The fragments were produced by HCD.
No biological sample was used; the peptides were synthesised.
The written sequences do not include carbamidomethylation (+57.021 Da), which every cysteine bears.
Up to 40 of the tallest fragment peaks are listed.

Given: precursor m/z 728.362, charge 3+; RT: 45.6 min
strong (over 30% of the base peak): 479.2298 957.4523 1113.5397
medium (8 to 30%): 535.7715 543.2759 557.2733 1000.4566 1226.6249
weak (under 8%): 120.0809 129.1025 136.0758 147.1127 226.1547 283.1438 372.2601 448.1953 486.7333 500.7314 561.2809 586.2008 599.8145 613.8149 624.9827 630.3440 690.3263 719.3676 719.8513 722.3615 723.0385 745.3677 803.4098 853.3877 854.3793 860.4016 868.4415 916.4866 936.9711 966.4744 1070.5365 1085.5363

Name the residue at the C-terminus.
It is lysine (K).

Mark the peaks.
[(120.0809, "immonium F"), (129.1025, "y1-H2O"), (136.0758, "immonium Y"), (147.1127, "y1"), (226.1547, "internal-PK"), (283.1438, "a2"), (372.2601, "y3"), (448.1953, "b3"), (479.2298, "y8++"), (500.7314, "b7++"), (535.7715, "y9++"), (543.2759, "b4-H2O"), (557.2733, "b8++"), (561.2809, "b4"), (586.2008, "internal-PDDEE"), (613.8149, "b9++"), (624.9827, "y15+++"), (630.3440, "y5"), (690.3263, "b5"), (719.8513, "b11++"), (722.3615, "precursor-H2O+++"), (745.3677, "y6"), (853.3877, "b6"), (860.4016, "y7"), (868.4415, "y14++"), (936.9711, "y15++"), (957.4523, "y8"), (1000.4566, "b7"), (1070.5365, "y9"), (1113.5397, "b8"), (1226.6249, "b9")]

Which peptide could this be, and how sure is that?
1. FYHIEYFLLPDDEEPKK: very strong, 99%